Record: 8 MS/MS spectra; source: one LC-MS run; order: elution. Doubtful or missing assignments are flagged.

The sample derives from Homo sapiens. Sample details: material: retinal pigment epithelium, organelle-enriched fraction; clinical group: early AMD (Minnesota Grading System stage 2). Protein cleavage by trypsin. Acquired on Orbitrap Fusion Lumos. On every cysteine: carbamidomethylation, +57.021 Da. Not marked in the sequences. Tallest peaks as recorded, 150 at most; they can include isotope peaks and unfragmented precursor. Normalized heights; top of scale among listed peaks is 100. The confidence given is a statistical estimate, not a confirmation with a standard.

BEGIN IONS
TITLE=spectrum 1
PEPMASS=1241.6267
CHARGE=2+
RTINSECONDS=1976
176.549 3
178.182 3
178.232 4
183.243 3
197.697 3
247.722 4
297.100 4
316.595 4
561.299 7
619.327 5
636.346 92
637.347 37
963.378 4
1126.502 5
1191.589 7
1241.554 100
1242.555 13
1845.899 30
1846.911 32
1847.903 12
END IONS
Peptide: not identified

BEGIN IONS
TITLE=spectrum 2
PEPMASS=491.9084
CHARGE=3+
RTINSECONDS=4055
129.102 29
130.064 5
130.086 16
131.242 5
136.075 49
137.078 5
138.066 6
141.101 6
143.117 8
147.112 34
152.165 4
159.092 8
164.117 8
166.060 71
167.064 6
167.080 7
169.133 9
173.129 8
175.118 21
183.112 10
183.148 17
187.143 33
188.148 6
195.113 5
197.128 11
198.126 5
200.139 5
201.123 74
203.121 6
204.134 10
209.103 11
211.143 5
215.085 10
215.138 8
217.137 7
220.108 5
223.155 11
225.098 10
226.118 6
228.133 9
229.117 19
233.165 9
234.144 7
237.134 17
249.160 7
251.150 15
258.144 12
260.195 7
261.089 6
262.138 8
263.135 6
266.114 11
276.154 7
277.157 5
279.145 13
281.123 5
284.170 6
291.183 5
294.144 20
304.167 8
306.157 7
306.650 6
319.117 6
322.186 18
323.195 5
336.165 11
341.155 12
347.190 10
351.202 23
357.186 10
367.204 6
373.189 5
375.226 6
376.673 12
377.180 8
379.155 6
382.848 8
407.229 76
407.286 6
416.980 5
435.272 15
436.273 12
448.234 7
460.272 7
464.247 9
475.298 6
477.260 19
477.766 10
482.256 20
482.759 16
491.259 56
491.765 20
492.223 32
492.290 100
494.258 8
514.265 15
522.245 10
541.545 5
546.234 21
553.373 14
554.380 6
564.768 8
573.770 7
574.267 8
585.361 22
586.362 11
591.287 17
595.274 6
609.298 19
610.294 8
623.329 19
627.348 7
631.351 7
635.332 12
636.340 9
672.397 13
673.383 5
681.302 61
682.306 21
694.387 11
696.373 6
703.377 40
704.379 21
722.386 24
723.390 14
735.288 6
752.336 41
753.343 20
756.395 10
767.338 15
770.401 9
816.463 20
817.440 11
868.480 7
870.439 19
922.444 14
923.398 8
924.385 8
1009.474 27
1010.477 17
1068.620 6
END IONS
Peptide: DIVHSGLAYT[Dehydrated]MER
Probability: 0.75
Not ruled out: DIVHSGLAYTME[Dehydrated]R (prob. 0.15); anything else (prob. 0.10)
Taxon: Homo sapiens
Peaks accounted for (best match): 136.075 immonium Y | 137.078 immonium Y M+1 | 175.118 y1 | 201.123 a2 | 229.117 b2 | 258.144 internal SGL | 341.155 y5++ | 376.673 y6++ | 382.848 y10+++ | 564.768 y10-H2O++ | 573.770 y10++ | 574.267 y10++ M+1 | 591.287 b6-H2O | 609.298 b6 | 681.302 y5 | 682.306 y5 M+1 | 694.387 a7 | 722.386 b7 | 723.390 b7 M+1 | 752.336 y6 | 753.343 y6 M+1 | 922.444 y8 | 1009.474 y9 | 1010.477 y9 M+1

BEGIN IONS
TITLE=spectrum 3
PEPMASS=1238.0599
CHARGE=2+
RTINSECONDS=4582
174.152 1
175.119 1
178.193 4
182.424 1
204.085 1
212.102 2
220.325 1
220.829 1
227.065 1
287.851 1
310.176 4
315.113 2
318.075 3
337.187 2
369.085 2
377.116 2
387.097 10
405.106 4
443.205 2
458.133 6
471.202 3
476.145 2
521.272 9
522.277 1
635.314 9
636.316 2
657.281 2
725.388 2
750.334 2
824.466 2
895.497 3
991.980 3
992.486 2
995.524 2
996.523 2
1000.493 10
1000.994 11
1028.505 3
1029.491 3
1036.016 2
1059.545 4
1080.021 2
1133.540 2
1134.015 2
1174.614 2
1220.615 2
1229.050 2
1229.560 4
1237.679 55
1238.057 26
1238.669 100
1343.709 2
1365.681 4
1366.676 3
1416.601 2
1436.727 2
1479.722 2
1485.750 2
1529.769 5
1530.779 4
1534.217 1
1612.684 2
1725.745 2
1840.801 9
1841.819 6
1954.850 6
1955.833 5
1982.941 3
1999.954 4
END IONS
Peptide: [Formyl]-CESAPGCGVWQRPVIDNPNYK
Probability: 0.90
Not ruled out: -
Modifications: formylation on the N-terminus
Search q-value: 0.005
Taxon: Homo sapiens
Peaks accounted for: 212.102 internal NP | 310.176 y2 | 315.113 internal PGC | 318.075 b2 | 377.116 a3 | 387.097 b3-H2O | 405.106 b3 | 458.133 b4-H2O | 471.202 internal PGCGV | 476.145 b4 | 521.272 y4 | 522.277 y4 M+1 | 635.314 y5 | 636.316 y5 M+1 | 657.281 internal PGCGVW | 750.334 y6 | 991.980 y17-NH3++ | 992.486 y17-NH3++ M+1 | 1000.493 y17++ | 1000.994 y17++ M+1 | 1036.016 y18++ | 1059.545 y9 | 1229.050 prec-H2O++ | 1229.560 prec-NH3++ | 1238.057 prec++ | 1343.709 y11 | 1612.684 b14 | 1840.801 b16 | 1841.819 b16 M+1 | 1954.850 b17 | 1982.941 y17-NH3

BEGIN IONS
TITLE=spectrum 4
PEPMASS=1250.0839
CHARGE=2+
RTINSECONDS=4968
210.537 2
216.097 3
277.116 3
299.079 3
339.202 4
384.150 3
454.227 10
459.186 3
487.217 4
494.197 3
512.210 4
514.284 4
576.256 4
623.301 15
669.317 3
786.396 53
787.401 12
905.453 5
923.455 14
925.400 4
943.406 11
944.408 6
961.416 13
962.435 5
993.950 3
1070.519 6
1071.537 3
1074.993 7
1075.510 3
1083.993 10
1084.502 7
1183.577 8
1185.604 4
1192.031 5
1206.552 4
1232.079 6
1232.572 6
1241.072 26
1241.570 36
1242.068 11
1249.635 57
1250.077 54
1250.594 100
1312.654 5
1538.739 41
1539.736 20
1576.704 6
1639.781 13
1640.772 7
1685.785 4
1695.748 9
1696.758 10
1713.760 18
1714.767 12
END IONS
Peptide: Q[Deamidated]GGASQSDKTPEELFHPLGADSQV
Probability: 0.55
Not ruled out: QGGASQ[Deamidated]SDKTPEELFHPLGADSQV (prob. 0.30); anything else (prob. 0.15)
Taxon: Homo sapiens
Peaks accounted for (best match): 216.097 a3 | 339.202 internal PLGA | 384.150 b5-H2O | 454.227 internal PLGAD | 512.210 b6-H2O | 576.256 y6 | 786.396 y8 | 787.401 y8 M+1 | 923.455 y9 | 943.406 b10-H2O | 944.408 b10-H2O M+1 | 961.416 b10 | 1070.519 y10 | 1074.993 b21-H2O++ | 1083.993 b21++ | 1084.502 b21++ M+1 | 1241.072 prec-H2O++ | 1241.570 prec-H2O++ M+1 | 1242.068 prec-H2O++ M+2 | 1250.077 prec++ | 1312.654 y12 | 1538.739 y14 | 1539.736 y14 M+1 | 1576.704 b15 | 1639.781 y15 | 1640.772 y15 M+1 | 1695.748 b16-H2O | 1696.758 b16-H2O M+1 | 1713.760 b16 | 1714.767 b16 M+1

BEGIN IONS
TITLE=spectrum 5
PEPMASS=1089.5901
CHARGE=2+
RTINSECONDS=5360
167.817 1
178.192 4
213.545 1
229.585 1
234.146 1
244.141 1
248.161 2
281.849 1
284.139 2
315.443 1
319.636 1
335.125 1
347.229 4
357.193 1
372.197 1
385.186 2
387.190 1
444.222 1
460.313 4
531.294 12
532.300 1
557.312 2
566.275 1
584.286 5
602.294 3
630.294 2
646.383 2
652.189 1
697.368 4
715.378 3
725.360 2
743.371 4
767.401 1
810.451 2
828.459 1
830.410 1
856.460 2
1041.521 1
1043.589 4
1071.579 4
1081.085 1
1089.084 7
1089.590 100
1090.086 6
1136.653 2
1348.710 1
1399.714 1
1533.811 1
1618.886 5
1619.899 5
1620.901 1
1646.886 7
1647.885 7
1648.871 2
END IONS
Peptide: SRQPPLVTGISPNEGIPWTK with an M+1 precursor
Probability: 0.80
Not ruled out: anything else (prob. 0.20)
Peaks accounted for: 244.141 b2 | 248.161 y2 | 372.197 b3 | 385.186 internal PWT | 531.294 y4 | 532.300 y4 M+1 | 767.401 b15++ | 1041.521 y9 | 1089.084 prec++ | 1089.590 prec++ M+1 | 1090.086 prec++ M+2 | 1136.653 b11 | 1399.714 y13 | 1533.811 b15 | 1618.886 a16 | 1619.899 a16 M+1 | 1620.901 a16 M+2 | 1646.886 b16 | 1647.885 b16 M+1

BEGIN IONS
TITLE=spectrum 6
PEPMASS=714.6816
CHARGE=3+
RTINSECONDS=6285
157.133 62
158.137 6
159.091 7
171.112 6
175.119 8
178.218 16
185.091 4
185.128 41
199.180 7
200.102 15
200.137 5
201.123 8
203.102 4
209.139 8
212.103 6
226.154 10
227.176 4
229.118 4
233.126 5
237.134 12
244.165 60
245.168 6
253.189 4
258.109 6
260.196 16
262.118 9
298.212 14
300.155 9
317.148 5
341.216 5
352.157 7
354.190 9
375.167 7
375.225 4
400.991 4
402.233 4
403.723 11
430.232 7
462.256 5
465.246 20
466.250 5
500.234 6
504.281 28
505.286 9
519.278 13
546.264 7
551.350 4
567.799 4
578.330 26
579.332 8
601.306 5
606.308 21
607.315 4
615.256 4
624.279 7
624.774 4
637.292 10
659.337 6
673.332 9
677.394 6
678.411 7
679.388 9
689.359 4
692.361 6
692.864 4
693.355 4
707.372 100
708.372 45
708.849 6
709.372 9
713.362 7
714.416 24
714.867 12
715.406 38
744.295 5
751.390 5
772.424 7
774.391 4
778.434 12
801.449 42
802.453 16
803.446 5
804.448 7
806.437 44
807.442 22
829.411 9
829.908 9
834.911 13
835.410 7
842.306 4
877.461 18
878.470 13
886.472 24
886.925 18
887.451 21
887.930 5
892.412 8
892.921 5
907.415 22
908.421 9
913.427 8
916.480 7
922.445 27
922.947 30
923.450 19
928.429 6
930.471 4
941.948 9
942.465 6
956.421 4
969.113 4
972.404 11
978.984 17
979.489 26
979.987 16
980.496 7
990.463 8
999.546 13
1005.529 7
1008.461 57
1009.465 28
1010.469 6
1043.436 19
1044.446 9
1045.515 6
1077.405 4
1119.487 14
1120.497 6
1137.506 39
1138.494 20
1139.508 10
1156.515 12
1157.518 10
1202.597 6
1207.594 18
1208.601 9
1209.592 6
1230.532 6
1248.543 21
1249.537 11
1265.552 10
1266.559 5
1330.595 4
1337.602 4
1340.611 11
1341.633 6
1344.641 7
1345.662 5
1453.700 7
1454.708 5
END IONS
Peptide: HVDLLEVAQETD[Dehydrated]GFSGSDLK
Probability: 0.85
Not ruled out: anything else (prob. 0.15)
Modifications: dehydration on D12
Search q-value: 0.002
Taxon: Homo sapiens
Peaks accounted for: 209.139 a2 | 233.126 b4++ | 237.134 b2 | 260.196 y2 | 300.155 internal EVA | 352.157 b3 | 354.190 b6++ | 375.225 y3 | 403.723 b7++ | 430.232 b8-H2O++ | 462.256 y4 | 465.246 b4 | 466.250 b4 M+1 | 519.278 y5 | 578.330 b5 | 579.332 b5 M+1 | 606.308 y6 | 607.315 y6 M+1 | 624.279 y12-H2O++ | 689.359 b6-H2O | 707.372 b6 | 708.372 b6 M+1 | 709.372 b6 M+2 | 806.437 b7 | 807.442 b7 M+1 | 907.415 y9 | 908.421 y9 M+1 | 1005.529 b9 | 1008.461 y10 | 1009.465 y10 M+1 | 1010.469 y10 M+2 | 1119.487 y11-H2O | 1120.497 y11-H2O M+1 | 1137.506 y11 | 1248.543 y12-NH3 | 1249.537 y12-NH3 M+1 | 1265.552 y12 | 1266.559 y12 M+1

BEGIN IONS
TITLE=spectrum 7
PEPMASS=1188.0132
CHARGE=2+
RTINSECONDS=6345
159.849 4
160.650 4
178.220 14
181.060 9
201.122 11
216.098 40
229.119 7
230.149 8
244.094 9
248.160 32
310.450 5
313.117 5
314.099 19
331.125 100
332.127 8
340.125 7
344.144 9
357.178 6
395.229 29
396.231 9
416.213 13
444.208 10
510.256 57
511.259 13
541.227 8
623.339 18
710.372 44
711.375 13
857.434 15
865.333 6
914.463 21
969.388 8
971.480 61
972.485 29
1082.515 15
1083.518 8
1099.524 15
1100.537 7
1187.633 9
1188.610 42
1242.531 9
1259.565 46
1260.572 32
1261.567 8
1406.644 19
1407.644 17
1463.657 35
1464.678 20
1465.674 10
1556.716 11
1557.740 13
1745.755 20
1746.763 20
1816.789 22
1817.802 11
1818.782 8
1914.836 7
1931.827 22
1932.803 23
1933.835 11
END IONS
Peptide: SQDIDAD[Dehydrated]GQGFCQGGFSIDFTK
Probability: 0.85
Not ruled out: anything else (prob. 0.15)
Modifications: dehydration on D7
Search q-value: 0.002
Taxon: Homo sapiens
Peaks accounted for: 201.122 internal SI | 216.098 b2 | 229.119 internal DI | 230.149 y2-H2O | 244.094 internal QD | 248.160 y2 | 313.117 b3-H2O | 314.099 b3-NH3 | 331.125 b3 | 332.127 b3 M+1 | 340.125 internal D[Dehydrated]GQG | 344.144 internal DID | 357.178 internal QDI | 395.229 y3 | 396.231 y3 M+1 | 416.213 a4 | 444.208 b4 | 510.256 y4 | 511.259 y4 M+1 | 541.227 b5-H2O | 623.339 y5 | 710.372 y6 | 711.375 y6 M+1 | 857.434 y7 | 914.463 y8 | 969.388 b10 | 971.480 y9 | 972.485 y9 M+1 | 1082.515 y10-NH3 | 1083.518 y10-NH3 M+1 | 1259.565 y11 | 1260.572 y11 M+1 | 1261.567 y11 M+2 | 1406.644 y12 | 1407.644 y12 M+1 | 1463.657 y13 | 1745.755 y16 | 1746.763 y16 M+1 | 1816.789 y17 | 1817.802 y17 M+1 | 1931.827 y18

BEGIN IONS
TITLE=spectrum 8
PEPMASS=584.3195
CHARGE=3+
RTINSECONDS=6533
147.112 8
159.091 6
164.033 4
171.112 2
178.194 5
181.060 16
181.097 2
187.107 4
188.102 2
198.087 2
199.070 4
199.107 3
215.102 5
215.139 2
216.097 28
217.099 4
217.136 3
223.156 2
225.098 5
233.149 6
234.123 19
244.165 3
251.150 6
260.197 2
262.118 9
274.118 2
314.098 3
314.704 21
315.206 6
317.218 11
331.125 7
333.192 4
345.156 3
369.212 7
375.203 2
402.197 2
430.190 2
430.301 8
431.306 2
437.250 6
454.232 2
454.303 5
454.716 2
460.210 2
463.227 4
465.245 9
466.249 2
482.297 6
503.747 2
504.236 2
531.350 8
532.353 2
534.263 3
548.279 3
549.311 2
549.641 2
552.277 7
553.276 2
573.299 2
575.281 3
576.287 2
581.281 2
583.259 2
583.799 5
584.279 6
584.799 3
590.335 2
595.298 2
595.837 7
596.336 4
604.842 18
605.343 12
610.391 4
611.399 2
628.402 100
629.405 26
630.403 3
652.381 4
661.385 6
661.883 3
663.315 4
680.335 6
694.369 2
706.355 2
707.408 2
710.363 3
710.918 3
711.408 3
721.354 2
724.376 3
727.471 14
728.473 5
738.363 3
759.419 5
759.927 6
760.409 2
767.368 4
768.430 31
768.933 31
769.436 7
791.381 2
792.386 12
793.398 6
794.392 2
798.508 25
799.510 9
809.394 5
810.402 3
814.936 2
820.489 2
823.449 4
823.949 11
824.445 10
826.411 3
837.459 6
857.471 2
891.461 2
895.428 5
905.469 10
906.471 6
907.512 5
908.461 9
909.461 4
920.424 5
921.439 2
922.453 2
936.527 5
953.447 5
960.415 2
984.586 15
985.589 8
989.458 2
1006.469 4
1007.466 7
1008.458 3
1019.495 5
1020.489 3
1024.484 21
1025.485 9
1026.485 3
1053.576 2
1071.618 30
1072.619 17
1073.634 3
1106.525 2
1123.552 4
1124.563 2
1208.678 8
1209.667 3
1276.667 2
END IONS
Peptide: SQDVLHSWAVPTLGLK
Probability: 0.99
Not ruled out: -
Modifications: none
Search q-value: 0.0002
Taxon: Homo sapiens
Peaks accounted for: 147.112 y1 | 159.091 immonium W | 171.112 internal AV | 181.097 internal PT-H2O | 187.107 internal DV-CO | 188.102 a2 | 198.087 b2-H2O | 199.070 b2-NH3 | 199.107 internal PT | 215.102 internal DV | 215.139 internal TL | 216.097 b2 | 217.099 b2 M+1 | 223.156 internal LH-CO | 225.098 internal HS | 251.150 internal LH | 260.197 y2 | 274.118 internal SW | 314.098 b3-NH3 | 314.704 y6++ | 315.206 y6++ M+1 | 317.218 y3 | 331.125 b3 | 345.156 internal SWA | 369.212 internal AVPT | 402.197 a4 | 430.190 b4 | 430.301 y4 | 431.306 y4 M+1 | 437.250 internal VLHS | 465.245 internal DVLH | 466.249 internal DVLH M+1 | 482.297 internal PTLGL | 504.236 b9-NH3++ | 531.350 y5 | 532.353 y5 M+1 | 595.837 y11-H2O++ | 596.336 y11-H2O++ M+1 | 604.842 y11++ | 605.343 y11++ M+1 | 610.391 y6-H2O | 611.399 y6-H2O M+1 | 628.402 y6 | 629.405 y6 M+1 | 630.403 y6 M+2 | 652.381 y12-H2O++ | 661.385 y12++ | 661.883 y12++ M+1 | 663.315 b6-NH3 | 680.335 b6 | 710.918 y13++ | 727.471 y7 | 728.473 y7 M+1 | 767.368 b7 | 768.430 y14++ | 768.933 y14++ M+1 | 769.436 y14++ M+2 | 798.508 y8 | 799.510 y8 M+1 | 823.449 y15-H2O++ | 823.949 y15-NH3++ | 824.445 y15-NH3++ M+1 | 953.447 b8 | 984.586 y9 | 985.589 y9 M+1 | 1006.469 b9-H2O | 1007.466 b9-NH3 | 1024.484 b9 | 1025.485 b9 M+1 | 1026.485 b9 M+2 | 1071.618 y10 | 1072.619 y10 M+1 | 1106.525 b10-NH3 | 1123.552 b10 | 1124.563 b10 M+1 | 1208.678 y11